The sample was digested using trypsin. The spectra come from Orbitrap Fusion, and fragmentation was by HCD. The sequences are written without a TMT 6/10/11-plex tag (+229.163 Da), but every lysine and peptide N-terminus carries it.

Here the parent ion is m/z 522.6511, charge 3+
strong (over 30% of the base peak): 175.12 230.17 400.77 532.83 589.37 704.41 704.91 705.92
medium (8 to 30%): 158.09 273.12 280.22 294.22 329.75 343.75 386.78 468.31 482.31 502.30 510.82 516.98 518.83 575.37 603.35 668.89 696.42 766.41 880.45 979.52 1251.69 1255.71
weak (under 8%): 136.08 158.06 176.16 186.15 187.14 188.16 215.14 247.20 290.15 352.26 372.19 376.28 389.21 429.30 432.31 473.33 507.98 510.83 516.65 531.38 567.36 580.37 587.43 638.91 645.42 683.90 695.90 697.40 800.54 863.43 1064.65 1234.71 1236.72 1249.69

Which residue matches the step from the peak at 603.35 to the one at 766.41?
That is a gap of 163.06, so it matches tyrosine (Y) (residue mass 163.06).

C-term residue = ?
R, arginine.

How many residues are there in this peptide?
Its length is 9 residues.

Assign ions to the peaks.
175.12  y1+
290.15  y2+
389.21  y3+
502.30  y4+
603.35  y5+
766.41  y6+
880.45  y7+
979.52  y8+
587.43  b1+
294.22  b1++
343.75  b2++
800.54  b3+
400.77  b3++
482.31  b4++
1064.65  b5+
532.83  b5++
589.37  b6++
638.91  b7++
696.42  b8++
158.09  y1-NH3+
273.12  y2-NH3+
372.19  y3-NH3+
863.43  y7-NH3+
580.37  b6-H2O++
516.65  prec-H2O+++
516.98  prec-NH3+++
187.14  internal TL-CO
215.14  internal TL
136.08  imm Y
230.17  whole tag

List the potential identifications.
KVNYTLVDR
How sure: firm

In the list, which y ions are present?
y1, y2, y3, y4, y5, y6, y7 and y8.

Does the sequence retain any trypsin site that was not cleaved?
The count is 1, after K1.